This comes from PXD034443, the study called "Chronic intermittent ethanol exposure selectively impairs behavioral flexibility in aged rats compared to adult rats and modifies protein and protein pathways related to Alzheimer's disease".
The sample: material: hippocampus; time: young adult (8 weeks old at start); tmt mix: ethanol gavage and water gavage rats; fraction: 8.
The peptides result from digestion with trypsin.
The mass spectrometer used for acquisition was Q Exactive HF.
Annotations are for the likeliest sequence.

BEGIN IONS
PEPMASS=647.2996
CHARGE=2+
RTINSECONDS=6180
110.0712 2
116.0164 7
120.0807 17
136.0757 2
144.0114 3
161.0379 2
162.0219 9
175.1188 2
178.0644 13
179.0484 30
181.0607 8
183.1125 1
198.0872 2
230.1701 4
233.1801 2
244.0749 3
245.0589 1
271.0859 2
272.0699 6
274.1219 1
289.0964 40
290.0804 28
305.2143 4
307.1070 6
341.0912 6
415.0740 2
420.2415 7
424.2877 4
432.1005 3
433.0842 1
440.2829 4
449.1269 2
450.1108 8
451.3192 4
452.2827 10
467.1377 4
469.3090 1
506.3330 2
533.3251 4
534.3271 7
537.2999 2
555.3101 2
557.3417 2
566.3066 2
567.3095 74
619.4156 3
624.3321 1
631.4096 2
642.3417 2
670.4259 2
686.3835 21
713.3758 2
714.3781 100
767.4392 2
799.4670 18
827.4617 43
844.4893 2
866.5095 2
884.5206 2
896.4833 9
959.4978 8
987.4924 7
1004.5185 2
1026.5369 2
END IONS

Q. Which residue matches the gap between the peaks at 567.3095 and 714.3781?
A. The gap comes to 147.0686. The residue that fits is phenylalanine (F), residue mass 147.0684.

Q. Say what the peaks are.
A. immonium F = 120.0807, y1-H2O+ = 161.0379, y1+ = 179.0484, int(LC(cam)) = 274.1219, y2-H2O+ = 289.0964, y2-NH3+ = 290.0804, intact tag = 305.2143, y2+ = 307.1070, a1+ = 424.2877, y3-H2O+ = 449.1269, y3-NH3+ = 450.1108, b1+ = 452.2827, y3+ = 467.1377, b2+ = 567.3095, a3+ = 686.3835, b3+ = 714.3781, a4+ = 799.4670, b4+ = 827.4617, a5+ = 959.4978, b5+ = 987.4924

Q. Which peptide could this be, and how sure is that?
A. (tmtpro)-FDFLC(cam)QC(cam)
Confidence in the match: high

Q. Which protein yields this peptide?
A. Obg-like ATPase 1 (Ola1, A0JPJ7), residues 71 to 77.

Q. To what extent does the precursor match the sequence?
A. The m/z should be 647.3000 in theory, so the error is -0.6 ppm.

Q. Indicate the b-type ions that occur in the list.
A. b1, b2, b3, b4 and b5.